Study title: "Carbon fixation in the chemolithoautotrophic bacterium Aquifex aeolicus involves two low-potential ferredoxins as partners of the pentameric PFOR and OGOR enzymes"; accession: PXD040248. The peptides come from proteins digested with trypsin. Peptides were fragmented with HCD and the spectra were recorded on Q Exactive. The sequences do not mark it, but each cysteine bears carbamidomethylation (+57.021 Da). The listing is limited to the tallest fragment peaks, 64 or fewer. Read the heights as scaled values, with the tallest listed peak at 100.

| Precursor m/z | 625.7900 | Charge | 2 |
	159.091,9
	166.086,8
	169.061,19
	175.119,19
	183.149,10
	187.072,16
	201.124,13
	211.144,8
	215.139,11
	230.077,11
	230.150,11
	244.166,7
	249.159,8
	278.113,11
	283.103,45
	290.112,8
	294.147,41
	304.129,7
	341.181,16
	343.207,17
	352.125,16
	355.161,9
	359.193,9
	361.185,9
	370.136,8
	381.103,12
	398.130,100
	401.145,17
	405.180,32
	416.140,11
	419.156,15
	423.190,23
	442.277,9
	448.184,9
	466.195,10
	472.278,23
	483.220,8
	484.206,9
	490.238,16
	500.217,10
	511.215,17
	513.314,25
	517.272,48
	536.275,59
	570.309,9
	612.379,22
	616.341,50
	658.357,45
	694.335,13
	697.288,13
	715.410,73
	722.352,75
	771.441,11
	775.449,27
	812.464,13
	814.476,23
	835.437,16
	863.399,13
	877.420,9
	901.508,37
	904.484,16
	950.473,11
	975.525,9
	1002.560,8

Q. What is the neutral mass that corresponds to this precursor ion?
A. Take the m/z, subtract 1.00728, multiply what remains by 2, and you get 1249.565 Da.

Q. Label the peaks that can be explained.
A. [(294.15, "y2"), (423.19, "y3"), (536.28, "y4"), (722.35, "y5"), (835.44, "y6"), (187.07, "b2"), (416.14, "b4"), (230.15, "y2-CH4SO"), (359.19, "y3-CH4SO"), (405.18, "y3-H2O"), (472.28, "y4-CH4SO"), (658.36, "y5-CH4SO"), (771.44, "y6-CH4SO"), (169.06, "b2-H2O"), (283.10, "b3-H2O"), (398.13, "b4-H2O"), (511.22, "b5-H2O"), (697.29, "b6-H2O"), (159.09, "imm. W")]

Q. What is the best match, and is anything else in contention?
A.
1. EGNDLWLEM(+15.99)K, probability 99%

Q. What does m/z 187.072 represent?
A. That peak, m/z 187.072, is b2: the first 2 residues (EG), charge 1+.

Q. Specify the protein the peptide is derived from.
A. ATP synthase subunit beta (atpD, O67828), residues 199 to 208.

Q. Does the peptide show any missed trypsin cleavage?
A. The peptide contains none.